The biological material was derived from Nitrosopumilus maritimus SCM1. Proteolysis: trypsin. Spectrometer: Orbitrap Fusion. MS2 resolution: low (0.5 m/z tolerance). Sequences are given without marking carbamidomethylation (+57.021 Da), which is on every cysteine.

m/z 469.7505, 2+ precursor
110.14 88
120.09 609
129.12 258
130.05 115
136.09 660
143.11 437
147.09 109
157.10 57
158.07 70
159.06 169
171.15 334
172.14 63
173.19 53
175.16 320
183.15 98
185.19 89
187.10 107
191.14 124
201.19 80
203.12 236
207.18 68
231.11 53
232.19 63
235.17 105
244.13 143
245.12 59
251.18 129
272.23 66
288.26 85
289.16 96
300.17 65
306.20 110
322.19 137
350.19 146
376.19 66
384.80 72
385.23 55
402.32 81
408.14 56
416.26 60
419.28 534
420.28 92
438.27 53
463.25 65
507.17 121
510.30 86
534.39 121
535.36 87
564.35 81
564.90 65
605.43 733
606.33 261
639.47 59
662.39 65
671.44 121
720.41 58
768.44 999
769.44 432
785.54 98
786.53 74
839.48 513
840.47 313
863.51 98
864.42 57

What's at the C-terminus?
Arginine (R)

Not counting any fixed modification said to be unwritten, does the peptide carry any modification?
No.

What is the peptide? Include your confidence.
VAYWLMR
P(correct): 99%
Alternative assignments: none close

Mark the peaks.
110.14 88 none
120.09 609 none
129.12 258 none
130.05 115 none
136.09 660 imm Y
143.11 437 a2
147.09 109 none
157.10 57 y1-H2O
158.07 70 y1-NH3
159.06 169 imm W
171.15 334 b2
172.14 63 none
173.19 53 none
175.16 320 y1
183.15 98 none
185.19 89 none
187.10 107 none
191.14 124 none
201.19 80 none
203.12 236 none
207.18 68 none
231.11 53 none
232.19 63 none
235.17 105 none
244.13 143 none
245.12 59 none
251.18 129 none
272.23 66 none
288.26 85 y2-H2O
289.16 96 y2-NH3
300.17 65 none
306.20 110 y2 or a3
322.19 137 none
350.19 146 none
376.19 66 none
384.80 72 y5 2+
385.23 55 none
402.32 81 y3-NH3
408.14 56 none
416.26 60 none
419.28 534 y3
420.28 92 none
438.27 53 none
463.25 65 none
507.17 121 none
510.30 86 none
534.39 121 none
535.36 87 none
564.35 81 none
564.90 65 none
605.43 733 y4
606.33 261 y4 13C
639.47 59 none
662.39 65 none
671.44 121 none
720.41 58 none
768.44 999 y5
769.44 432 y5 13C
785.54 98 none
786.53 74 none
839.48 513 y6
840.47 313 y6 13C
863.51 98 none
864.42 57 none

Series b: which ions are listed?
b2.

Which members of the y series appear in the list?
y1, y3, y4, y5 and y6.

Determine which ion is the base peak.
At m/z 768.44 the ion is y5, which denotes the last 5 residues (YWLMR), charge 1+.

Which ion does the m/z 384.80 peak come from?
The peak at m/z 384.80 is y5 2+: the last 5 residues (YWLMR), charge 2+.